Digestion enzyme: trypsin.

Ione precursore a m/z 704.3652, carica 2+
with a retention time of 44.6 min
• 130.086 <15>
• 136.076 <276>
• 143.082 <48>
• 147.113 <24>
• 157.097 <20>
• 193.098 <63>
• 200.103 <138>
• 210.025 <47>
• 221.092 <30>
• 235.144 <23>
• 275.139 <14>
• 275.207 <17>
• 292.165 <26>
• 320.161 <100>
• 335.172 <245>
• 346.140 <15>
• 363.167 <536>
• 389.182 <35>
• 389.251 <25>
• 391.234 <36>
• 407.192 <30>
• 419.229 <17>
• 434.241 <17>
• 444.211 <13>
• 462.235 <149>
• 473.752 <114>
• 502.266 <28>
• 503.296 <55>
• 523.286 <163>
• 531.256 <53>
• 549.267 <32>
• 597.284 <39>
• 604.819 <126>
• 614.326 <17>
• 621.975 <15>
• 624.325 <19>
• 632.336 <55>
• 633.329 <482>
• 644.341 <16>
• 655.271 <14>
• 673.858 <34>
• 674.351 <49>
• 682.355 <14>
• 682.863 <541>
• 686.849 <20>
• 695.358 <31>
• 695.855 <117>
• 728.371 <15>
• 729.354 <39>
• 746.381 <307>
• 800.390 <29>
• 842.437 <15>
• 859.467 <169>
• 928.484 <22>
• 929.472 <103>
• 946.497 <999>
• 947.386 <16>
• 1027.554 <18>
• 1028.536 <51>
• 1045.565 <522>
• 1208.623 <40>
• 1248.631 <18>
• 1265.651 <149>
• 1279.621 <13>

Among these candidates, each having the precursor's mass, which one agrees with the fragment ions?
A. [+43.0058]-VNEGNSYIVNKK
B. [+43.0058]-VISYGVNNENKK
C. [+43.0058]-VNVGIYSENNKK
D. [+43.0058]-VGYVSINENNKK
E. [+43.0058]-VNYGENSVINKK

D fits best. How many b and y ions match? 6 for A, 8 for B, 8 for C, 20 for D and 6 for E.

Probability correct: 0.90
Interpreted peaks:
- 946.497: y8
- 363.167: b3
- 1045.565: y9
- 633.329: y11++
- 746.381: y6
- 136.076: Y immonium
- 335.172: a3
- 859.467: y7
- 523.286: y9++
- 1265.651: y11
- 462.235: b4
- 200.103: b2
- 604.819: y10++
- 695.855: precursor-NH3++
- 473.752: y8++
- 929.472: y8-NH3
- 320.161: int(GYV)
- 193.098: int(GY-CO)
- 632.336: y5
- 503.296: y4
- 531.256: b5-H2O
- 1028.536: y9-NH3
- 143.082: b1
- 1208.623: y10
- 729.354: y6-NH3
- 549.267: b5
- 695.358: precursor-H2O++
- 221.092: int(GY)
- 407.192: int(GYVS)
- 389.251: y3
- 147.113: y1
- 928.484: y8-H2O
- 624.325: y11-H2O++
- 1248.631: y11-NH3
- 1027.554: y9-H2O
- 434.241: a4
- 614.326: y5-H2O
- 275.207: y2
- 644.341: b6-H2O
- 842.437: y7-NH3
- 130.086: y1-NH3
- 728.371: y6-H2O
- 444.211: int(SINE)